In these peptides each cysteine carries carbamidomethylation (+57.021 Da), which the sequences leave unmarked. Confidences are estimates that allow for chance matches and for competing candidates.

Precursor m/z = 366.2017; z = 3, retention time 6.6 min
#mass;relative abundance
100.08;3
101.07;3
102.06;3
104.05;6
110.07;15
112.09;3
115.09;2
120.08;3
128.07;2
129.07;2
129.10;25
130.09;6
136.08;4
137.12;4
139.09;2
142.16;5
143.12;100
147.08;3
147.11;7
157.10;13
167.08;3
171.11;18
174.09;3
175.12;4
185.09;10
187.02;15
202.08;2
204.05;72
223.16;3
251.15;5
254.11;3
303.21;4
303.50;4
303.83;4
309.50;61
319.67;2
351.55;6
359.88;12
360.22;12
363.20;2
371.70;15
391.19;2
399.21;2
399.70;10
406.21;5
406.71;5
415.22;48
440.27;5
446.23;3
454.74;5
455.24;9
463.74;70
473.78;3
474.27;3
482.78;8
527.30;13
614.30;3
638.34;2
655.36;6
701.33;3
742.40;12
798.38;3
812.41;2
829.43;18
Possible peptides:
1) GLPSSQSHRK: almost certain
Modified residues: none | Calculated mass: 1095.5785 Da | Backbone bonds with an ion: 8 of 9 | Taxon: Homo sapiens | Precursor neutral mass: 1095.583 Da
Annotation:
147.11,y1
303.21,y2
440.27,y3
527.30,y4
655.36,y5
742.40,y6
371.70,y6^2
829.43,y7
415.22,y7^2
463.74,y8^2
309.50,y8^3
171.11,b2
129.10,y1-H2O
130.09,y1-NH3
638.34,y5-NH3
319.67,y5-NH3^2
812.41,y7-NH3
406.21,y7-H2O^2
454.74,y8-H2O^2
143.12,a2
157.10,int. PS-CO
167.08,int. PS-H2O
185.09,int. PS
101.07,imm Q
110.07,imm H
112.09,imm R-NH3
406.71,y7-H2O^2 M+1

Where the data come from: The material is from Homo sapiens. Sample conditions: material: cells; extract: HLA class I bound peptides (immunoprecipitation); method: Q Exactive. Spectra were acquired by HCD fragmentation.